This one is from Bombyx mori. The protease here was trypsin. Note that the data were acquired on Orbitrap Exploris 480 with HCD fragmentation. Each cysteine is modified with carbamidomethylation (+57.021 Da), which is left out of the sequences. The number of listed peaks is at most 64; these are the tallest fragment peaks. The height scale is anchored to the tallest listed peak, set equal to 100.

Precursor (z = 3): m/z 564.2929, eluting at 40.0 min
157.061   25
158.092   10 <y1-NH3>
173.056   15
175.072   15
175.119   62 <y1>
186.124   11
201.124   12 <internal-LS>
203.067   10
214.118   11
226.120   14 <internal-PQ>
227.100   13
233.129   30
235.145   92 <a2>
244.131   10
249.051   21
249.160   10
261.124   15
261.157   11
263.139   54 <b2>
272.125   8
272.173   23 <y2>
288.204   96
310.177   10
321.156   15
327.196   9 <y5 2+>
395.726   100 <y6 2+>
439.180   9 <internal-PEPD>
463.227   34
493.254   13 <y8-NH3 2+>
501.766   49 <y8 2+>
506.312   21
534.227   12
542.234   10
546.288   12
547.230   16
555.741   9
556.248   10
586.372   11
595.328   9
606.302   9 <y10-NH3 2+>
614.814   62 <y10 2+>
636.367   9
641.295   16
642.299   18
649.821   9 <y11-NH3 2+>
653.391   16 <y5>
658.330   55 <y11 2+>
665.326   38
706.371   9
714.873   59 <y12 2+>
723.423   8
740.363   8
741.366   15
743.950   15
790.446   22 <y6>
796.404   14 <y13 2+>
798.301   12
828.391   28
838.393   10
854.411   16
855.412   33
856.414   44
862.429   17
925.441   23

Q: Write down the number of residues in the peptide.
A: The peptide is 14 residues long.

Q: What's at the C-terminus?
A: Arginine, written R.

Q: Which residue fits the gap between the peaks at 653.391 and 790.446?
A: With a residue mass of 137.059, histidine (H) matches the gap of 137.055.

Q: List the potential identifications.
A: VYLSPEPDHPQRPR
Estimated confidence: confident

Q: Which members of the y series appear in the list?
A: y1, y2, y5, y6, y8, y10, y11, y12 and y13.

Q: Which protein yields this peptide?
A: Protein phosphatase methylesterase 1 (A0A8R2QWZ4), residues 61 to 74; number of other genes with the same peptide: 2.